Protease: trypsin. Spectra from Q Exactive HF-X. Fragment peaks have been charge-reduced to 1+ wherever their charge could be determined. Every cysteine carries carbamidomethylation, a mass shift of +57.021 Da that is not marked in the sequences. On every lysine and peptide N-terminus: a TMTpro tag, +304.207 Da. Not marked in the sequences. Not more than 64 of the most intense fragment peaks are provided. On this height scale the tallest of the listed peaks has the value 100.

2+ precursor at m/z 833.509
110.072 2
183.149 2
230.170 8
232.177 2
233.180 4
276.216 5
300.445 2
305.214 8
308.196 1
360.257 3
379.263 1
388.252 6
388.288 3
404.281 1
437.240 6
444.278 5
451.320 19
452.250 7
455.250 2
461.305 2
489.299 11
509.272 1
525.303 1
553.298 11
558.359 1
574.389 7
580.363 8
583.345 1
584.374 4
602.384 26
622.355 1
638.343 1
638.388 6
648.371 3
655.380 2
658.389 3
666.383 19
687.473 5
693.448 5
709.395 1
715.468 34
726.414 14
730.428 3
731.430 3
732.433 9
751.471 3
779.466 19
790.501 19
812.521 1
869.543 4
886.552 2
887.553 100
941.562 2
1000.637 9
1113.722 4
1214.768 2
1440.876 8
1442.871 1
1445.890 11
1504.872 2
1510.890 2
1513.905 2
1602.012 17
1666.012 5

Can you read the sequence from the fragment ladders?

The precursor sits at m/z 833.509 with charge 2+, so the neutral mass is 1665.003 Da.

The y ions, taken from the C-terminus, build up from water plus a proton (19.018):
y1 451.320: +432.302 = K(+304.21)
y2 580.363: +129.043 = E
y3 693.448: +113.085 = L/I
y4 790.501: +97.053 = P
y5 887.553: +97.052 = P
y6 1000.637: +113.084 = L/I
y7 1113.722: +113.085 = L/I
y8 1214.768: +101.046 = T
From the final y ion to the full peptide (MH+): 451.24 = M(+15.99) with the terminal +304.21

From the N-terminus, the b series, with one proton (1.007) as its origin:
b1 452.250: +451.243 = M(+15.99) with the terminal +304.21
b2 553.298: +101.048 = T
b3 666.383: +113.085 = L/I
b4 779.466: +113.083 = L/I

The peptide that matches is M(+15.99)TILPPLEK, with a calculated mass of 1665.003 Da. Caveat: nothing in these steps tells L from I.

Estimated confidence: confident, 99%
Peak annotations:
305.214  whole tag
308.196  internal-LPP
437.240  internal-PPLE
444.278  y5 2+
451.320  y1
452.250  b1
489.299  b2-CH4SO
525.303  a2
553.298  b2
580.363  y2
602.384  b3-CH4SO
638.388  a3
648.371  b3-H2O
666.383  b3
693.448  y3
715.468  b4-CH4SO
751.471  a4
779.466  b4
790.501  y4
812.521  b5-CH4SO
869.543  y5-H2O
887.553  y5
1000.637  y6
1113.722  y7
1214.768  y8
1666.012  prec